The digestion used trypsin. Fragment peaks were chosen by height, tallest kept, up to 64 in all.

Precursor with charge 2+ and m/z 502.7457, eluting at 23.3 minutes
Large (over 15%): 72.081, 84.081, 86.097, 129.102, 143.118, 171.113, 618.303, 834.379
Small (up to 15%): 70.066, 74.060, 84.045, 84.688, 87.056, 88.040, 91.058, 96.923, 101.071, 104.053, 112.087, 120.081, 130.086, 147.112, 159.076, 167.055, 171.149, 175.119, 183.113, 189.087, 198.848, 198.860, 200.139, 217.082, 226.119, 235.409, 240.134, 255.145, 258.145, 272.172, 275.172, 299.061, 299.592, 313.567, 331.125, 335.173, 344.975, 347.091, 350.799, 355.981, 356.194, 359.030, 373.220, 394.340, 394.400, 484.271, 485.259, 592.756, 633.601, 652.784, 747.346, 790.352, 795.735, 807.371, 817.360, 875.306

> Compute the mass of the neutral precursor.
1003.477 Da, the result of (m/z minus 1.00728) times 2.

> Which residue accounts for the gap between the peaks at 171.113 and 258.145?
Observed 87.032, residue mass 87.032, matched to serine (S).

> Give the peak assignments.
175.119 y1, 272.172 y2, 373.220 y3, 618.303 y5, 747.346 y6, 834.379 y7, 171.113 b2, 258.145 b3, 255.145 y2-NH3, 356.194 y3-NH3, 240.134 b3-H2O, 143.118 a2, 189.087 int(SE-CO), 217.082 int(SE), 331.125 int(SEN), 70.066 imm P, 72.081 imm V, 74.060 imm T, 84.045 imm E-H2O, 87.056 imm N, 104.053 imm M, 112.087 imm R-NH3

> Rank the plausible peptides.
AVSENMTPR 99%

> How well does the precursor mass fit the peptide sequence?
Theoretical m/z = 502.7451, thus error = +1.2 ppm.

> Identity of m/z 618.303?
That's y5 at m/z 618.303, in other words the last 5 residues (NMTPR), charge 1+.